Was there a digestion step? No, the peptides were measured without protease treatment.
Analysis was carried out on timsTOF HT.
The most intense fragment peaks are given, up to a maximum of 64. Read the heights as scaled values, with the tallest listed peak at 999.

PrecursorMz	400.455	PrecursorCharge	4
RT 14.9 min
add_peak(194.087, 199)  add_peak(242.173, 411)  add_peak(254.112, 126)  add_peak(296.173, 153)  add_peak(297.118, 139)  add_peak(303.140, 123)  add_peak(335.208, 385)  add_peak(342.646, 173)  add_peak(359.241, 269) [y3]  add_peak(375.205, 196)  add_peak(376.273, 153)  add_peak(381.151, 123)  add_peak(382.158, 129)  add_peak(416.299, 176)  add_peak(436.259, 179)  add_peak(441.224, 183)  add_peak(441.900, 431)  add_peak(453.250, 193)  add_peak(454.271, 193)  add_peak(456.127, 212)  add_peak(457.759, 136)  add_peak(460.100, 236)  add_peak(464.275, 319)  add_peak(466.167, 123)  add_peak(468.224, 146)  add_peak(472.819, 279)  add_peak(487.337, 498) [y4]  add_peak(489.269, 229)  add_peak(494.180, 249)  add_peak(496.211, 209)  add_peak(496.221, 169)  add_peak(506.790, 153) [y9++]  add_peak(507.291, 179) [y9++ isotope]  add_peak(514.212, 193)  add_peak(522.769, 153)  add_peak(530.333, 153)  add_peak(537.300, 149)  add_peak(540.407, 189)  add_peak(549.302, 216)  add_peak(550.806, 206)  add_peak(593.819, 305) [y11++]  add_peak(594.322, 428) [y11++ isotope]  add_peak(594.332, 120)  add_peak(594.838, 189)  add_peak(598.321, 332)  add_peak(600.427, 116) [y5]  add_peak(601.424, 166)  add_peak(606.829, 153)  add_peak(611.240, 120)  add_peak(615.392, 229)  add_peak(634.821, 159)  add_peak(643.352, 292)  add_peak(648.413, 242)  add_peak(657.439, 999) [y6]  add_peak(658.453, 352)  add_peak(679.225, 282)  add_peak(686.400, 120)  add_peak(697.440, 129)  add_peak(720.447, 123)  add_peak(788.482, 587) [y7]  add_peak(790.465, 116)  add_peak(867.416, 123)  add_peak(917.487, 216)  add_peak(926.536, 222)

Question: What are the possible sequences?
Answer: AEDPSSSHMGIKIRA (confidence 99%)

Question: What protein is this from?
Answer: Seminal vesicle secretory protein 5 (Svs5, P30933), residues 30 to 44.

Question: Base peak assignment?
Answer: The identity of the m/z 657.439 peak is y6: the last 6 residues (GIKIRA), charge 1+.

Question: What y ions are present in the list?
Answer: y3, y4, y5, y6, y7, y9 and y11.